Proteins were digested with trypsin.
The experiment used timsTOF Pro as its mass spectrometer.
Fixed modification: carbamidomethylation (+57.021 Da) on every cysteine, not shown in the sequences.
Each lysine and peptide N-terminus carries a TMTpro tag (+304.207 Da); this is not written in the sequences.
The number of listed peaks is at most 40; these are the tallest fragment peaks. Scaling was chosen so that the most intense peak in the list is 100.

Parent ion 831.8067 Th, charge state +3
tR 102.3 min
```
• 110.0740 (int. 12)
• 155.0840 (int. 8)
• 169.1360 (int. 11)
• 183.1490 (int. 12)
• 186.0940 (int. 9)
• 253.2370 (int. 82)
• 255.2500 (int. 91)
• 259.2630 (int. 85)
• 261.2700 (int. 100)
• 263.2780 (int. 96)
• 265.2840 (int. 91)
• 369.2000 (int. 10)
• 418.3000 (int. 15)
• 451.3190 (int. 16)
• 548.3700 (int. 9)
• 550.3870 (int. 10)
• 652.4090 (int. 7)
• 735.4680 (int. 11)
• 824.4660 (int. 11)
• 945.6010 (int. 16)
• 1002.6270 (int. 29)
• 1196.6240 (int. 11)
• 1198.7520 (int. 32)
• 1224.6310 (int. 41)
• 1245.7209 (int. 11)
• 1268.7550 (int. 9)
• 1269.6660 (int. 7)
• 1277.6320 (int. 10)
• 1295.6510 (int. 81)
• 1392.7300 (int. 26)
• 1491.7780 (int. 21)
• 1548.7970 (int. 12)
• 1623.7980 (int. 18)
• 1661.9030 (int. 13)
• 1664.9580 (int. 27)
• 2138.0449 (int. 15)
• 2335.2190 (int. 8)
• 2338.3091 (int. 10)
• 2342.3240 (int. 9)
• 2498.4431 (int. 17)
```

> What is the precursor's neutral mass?
2492.398 Da, found by subtracting 1.00728 from the m/z and multiplying the difference by 3.

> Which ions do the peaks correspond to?
- y1 +K, 451.3190
- y2 +V, 550.3870
- y4 +GQ, 735.4680
- y6 +PL, 945.6010
- y7 +G, 1002.6270
- y9 +PV, 1198.7520
- b1 +L, 418.3000
- b3 +PH, 652.4090
- b5 +GD, 824.4660
- b9, 1224.6310
- b10 +A, 1295.6510
- b11 +P, 1392.7300
- b12 +V, 1491.7780
- b13 +G, 1548.7970
- b10-H2O, 1277.6320
- a9, 1196.6240
- imm(H), 110.0740

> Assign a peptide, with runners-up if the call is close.
LPHGDSPSEAPVGPLGQVK
Match probability: 99%

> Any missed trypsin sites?
Missed sites: 0.

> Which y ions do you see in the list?
y1, y2, y4, y6, y7 and y9.

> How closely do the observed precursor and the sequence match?
Against the calculated m/z of 831.8034, the error is +3.9 ppm.

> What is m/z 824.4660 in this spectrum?
m/z 824.4660 is labelled b5, which refers to the first 5 residues (LPHGD), charge 1+.